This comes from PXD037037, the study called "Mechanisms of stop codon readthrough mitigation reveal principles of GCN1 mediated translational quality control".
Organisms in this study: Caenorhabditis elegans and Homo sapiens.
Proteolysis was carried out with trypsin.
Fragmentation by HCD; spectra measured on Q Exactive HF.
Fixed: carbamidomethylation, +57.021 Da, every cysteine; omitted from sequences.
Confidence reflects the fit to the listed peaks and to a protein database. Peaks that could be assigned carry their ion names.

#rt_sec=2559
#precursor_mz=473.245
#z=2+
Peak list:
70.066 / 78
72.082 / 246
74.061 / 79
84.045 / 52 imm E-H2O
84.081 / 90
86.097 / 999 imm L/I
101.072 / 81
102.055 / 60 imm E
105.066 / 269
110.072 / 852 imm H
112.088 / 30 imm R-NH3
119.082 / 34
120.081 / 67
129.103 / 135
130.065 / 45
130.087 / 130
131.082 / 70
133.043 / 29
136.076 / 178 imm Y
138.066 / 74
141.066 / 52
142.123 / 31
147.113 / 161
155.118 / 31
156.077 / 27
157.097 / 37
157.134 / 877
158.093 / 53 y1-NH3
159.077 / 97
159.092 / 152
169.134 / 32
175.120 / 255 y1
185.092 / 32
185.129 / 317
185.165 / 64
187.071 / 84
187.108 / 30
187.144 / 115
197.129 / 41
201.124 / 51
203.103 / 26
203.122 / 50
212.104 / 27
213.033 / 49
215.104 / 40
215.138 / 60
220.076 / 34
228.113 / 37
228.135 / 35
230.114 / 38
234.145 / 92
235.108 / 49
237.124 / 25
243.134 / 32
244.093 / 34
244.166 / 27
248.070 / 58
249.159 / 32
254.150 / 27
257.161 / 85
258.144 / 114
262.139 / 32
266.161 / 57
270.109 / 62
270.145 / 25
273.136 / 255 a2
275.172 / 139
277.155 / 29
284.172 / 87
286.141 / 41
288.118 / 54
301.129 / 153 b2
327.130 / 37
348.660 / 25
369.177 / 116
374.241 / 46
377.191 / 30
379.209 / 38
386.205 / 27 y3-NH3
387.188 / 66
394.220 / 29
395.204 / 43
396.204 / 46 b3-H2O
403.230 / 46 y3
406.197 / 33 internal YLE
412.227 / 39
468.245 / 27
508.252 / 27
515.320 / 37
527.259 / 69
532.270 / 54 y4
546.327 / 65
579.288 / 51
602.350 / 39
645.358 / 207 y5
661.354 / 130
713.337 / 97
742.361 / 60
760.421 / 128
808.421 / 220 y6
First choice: HYLEIDR (prob. 0.98)
Modifications: none
Chemical formula: C42H64N12O13
Intensity explained: 36%
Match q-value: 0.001
Protein match: Phosphatidylinositol-3-phosphatase SAC1 (sacm-1l, Q93641)
Precursor neutral mass: 944.475 Da
Stretches of unproven order: I5-D6